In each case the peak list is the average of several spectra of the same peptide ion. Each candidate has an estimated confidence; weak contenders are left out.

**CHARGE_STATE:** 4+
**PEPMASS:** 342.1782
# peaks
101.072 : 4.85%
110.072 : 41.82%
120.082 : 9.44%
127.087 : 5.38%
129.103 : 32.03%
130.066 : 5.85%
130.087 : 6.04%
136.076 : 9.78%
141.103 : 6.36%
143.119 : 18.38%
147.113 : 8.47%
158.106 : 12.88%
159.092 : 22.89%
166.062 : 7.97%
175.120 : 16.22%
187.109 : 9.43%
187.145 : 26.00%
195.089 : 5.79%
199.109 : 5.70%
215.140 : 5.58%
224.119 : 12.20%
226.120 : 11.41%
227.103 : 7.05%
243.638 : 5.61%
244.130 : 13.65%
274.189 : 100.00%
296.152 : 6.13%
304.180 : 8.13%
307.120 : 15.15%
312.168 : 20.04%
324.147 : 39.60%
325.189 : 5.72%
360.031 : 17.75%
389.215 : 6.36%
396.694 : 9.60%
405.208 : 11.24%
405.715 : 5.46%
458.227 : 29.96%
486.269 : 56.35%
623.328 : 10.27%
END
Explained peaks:
175.120,y1
274.189,y2
389.215,y3
486.269,y4
243.638,y4++
623.328,y5
312.168,y5++
405.208,y6++
244.130,b2
458.227,b4
396.694,y6-NH3++
226.120,b2-H2O
227.103,b2-NH3
325.189,b3-H2O
296.152,internal-WH-CO
324.147,internal-WH
110.072,imm H
159.092,imm W
405.715,y6++ iso1
Assignment: KDVDVWHPDVR (0.99)
Modifications: none; Elemental formula: C61H92N18O18; Calculated mass: 1364.6837 Da; Residues whose order the peaks leave open: K1-D2, V3-D4

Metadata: This one is from Escherichia coli. Acquired with HCD fragmentation.